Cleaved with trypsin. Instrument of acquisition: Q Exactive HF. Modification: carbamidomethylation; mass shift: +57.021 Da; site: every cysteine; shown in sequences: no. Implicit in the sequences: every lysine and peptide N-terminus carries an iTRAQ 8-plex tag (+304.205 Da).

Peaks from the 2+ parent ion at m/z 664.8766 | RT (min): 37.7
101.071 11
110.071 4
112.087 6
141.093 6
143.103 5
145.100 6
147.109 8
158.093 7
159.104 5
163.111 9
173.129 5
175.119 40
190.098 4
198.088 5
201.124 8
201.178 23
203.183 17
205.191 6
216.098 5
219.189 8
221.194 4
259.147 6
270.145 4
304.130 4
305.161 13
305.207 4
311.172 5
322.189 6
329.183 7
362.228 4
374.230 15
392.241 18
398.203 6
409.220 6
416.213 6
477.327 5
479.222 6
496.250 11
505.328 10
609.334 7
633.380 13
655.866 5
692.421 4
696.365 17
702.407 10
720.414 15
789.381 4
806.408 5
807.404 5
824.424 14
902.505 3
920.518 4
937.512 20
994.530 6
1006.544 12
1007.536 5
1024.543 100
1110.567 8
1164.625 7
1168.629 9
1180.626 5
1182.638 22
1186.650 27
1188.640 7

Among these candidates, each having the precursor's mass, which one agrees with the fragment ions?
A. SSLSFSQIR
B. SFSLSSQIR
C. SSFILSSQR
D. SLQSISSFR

(D)
Count the b and y ions that match: 3 for A, 3 for B, 3 for C and 13 for D.

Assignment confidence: 0.99
Peaks accounted for: 101.07 is immonium Q; 112.09 is immonium R-NH3; 158.09 is y1-NH3+; 175.12 is y1+; 305.16 is y2-NH3+; 311.17 is int LQS-H2O; 322.19 is y2+; 329.18 is int LQS; 392.24 is b1+; 409.22 is y3+; 416.21 is int QSIS; 477.33 is a2+; 479.22 is y4-NH3+; 496.25 is y4+; 505.33 is b2+; 609.33 is y5+; 633.38 is b3+; 655.87 is parent-H2O++; 692.42 is a4+; 696.37 is y6+; 702.41 is b4-H2O+; 720.41 is b4+; 806.41 is y7-H2O+; 807.40 is y7-NH3+; 824.42 is y7+; 920.52 is b6+; 937.51 is y8+